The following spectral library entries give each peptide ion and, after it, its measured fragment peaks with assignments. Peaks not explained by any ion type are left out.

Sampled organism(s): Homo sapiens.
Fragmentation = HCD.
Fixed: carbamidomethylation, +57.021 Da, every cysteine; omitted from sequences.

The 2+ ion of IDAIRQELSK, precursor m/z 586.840
129.1029 57 y1-H2O
130.0869 36 y1-NH3
147.1134 42 y1
157.1340 12 internal-AI-CO
185.1293 4 internal-AI
201.1243 16 a2
216.1353 25 y2-H2O
217.1194 3 y2-NH3
229.1192 36 b2
234.1456 55 y2
300.1564 20 b3
329.2198 2 y3-H2O
341.2302 6 internal-AIR
347.2299 21 y3
413.7260 3 b7^2
414.2113 2 internal-RQE
469.2898 4 internal-AIRQ
472.7817 79 y8^2
476.2707 3 y4
521.2887 2 y9-H2O^2
527.2967 4 internal-IRQE
530.2957 22 y9^2
569.3436 16 b5
577.8314 7 prec-H2O^2
578.3350 8 prec-H2O^2+i
604.3345 2 y5
669.4072 4 a6
680.3763 3 b6-NH3
697.4046 10 b6
742.4242 3 y6-H2O
760.4368 17 y6
798.4510 38 a7
809.4260 5 b7-NH3
826.4446 100 b7
873.5196 9 y7
911.5325 15 a8
926.5480 5 y8-H2O
927.5327 7 y8-NH3
939.5283 45 b8
944.5580 26 y8
998.5696 14 a9
1008.5526 16 b9-H2O
1026.5605 25 b9
1041.5762 7 y9-H2O
1042.5609 10 y9-NH3
1059.5804 27 y9
Confidence: highly likely